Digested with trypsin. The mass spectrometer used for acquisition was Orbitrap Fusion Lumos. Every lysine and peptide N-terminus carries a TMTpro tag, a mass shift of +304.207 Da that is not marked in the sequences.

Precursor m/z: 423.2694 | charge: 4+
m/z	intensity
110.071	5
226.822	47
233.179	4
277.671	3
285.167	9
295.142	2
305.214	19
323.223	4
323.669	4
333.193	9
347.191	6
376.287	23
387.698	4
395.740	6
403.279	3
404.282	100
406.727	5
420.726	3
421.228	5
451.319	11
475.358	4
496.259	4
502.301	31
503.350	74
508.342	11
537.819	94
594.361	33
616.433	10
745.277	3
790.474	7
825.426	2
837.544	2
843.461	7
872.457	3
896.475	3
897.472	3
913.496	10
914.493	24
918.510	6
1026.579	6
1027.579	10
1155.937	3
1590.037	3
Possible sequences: {"VVIAGRPNAGK": 0.99}
Mods: only the fixed ones | Formula: C63[13C]14H134N18[15N]4O19 | Theoretical neutral mass: 1689.0547 Da | Precursor error: -3.6 ppm | Matched intensity: 69% | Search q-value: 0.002 | Residues whose order the peaks leave open: G5-R6, P7-A9
Interpreted peaks:
- 451.319: y1
- 508.342: y2
- 790.474: y5
- 395.740: y5++
- 502.301: y7++
- 537.819: y8++
- 594.361: y9++
- 404.282: b1
- 503.350: b2
- 616.433: b3
- 376.287: a1
- 475.358: a2
- 285.167: internal AGR
- 305.214: intact tag